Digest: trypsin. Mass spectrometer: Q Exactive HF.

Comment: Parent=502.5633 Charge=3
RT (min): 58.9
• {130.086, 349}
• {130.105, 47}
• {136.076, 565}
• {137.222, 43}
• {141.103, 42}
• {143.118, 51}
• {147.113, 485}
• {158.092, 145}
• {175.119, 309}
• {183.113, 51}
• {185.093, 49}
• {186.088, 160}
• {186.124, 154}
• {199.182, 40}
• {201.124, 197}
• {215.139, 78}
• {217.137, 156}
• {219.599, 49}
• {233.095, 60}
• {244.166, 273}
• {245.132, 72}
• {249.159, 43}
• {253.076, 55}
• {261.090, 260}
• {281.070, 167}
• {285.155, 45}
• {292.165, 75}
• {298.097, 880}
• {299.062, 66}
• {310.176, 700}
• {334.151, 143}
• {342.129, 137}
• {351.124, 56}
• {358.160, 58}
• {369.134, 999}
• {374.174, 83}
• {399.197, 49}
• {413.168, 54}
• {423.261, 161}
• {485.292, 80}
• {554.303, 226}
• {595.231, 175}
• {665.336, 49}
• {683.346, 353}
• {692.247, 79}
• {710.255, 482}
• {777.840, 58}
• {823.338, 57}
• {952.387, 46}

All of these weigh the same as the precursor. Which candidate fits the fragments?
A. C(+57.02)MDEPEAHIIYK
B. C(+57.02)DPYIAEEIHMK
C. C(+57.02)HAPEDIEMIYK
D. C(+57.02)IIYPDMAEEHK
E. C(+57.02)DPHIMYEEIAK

Option: C; peptide: C(+57.02)HAPEDIEMIYK. A count of matched b and y ions gives 3 for A, 1 for B, 11 for C, 1 for D and 1 for E.

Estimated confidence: 99%
Fragment matches: 369.13 (b3), 298.10 (b2), 310.18 (y2), 136.08 (immonium Y), 147.11 (y1), 710.26 (b6), 683.35 (y5), 130.09 (y1-NH3), 261.09 (EM internal), 554.30 (y4), 595.23 (b5), 423.26 (y3), 217.14 (MI-CO internal), 342.13 (PED internal), 374.17 (IEM internal), 692.25 (b6-H2O), 292.17 (y2-H2O), 245.13 (MI internal), 233.10 (EM-CO internal), 358.16 (EDI internal), 823.34 (b7), 351.12 (b3-H2O), 413.17 (APED internal), 665.34 (y5-H2O), 952.39 (b8)